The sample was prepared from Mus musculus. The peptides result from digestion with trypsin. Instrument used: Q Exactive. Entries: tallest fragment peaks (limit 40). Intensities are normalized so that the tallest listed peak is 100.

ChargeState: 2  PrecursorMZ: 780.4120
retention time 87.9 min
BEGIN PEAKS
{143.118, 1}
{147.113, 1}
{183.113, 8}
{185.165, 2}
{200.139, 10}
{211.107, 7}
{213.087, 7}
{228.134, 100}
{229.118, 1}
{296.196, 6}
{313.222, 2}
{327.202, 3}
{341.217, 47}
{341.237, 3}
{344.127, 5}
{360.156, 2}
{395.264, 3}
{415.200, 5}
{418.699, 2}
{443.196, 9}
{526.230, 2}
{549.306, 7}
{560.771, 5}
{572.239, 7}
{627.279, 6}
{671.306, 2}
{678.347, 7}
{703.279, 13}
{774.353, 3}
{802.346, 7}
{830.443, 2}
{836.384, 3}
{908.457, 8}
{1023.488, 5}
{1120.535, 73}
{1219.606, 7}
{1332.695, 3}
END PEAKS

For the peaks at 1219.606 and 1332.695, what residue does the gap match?
They sit 113.089 apart, and that matches leucine or isoleucine (L/I) (residue mass 113.084).

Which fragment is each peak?
- b2, 228.134
- y10, 1120.535
- b3, 341.217
- int(PDMVEM), 703.279
- a2, 200.139
- int(VPDM), 443.196
- y8, 908.457
- b2-NH3, 211.107
- y5, 549.306
- int(PD), 213.087
- y11, 1219.606
- y6, 678.347
- int(PDMVE), 572.239
- int(PDM), 344.127
- y10++, 560.771
- y9, 1023.488
- y12, 1332.695
- int(NIV), 327.202
- a3, 313.222
- int(MVE), 360.156
- int(VE), 229.118
- y1, 147.113

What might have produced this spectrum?
1. INIVPDMVEMVTAK (very high)

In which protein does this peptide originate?
Nebulin (Neb, A0A571BF58), residues 5513 to 5526.

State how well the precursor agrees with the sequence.
The calculated value is m/z 780.4122, and the resulting error is -0.3 ppm.

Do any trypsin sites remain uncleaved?
There are none.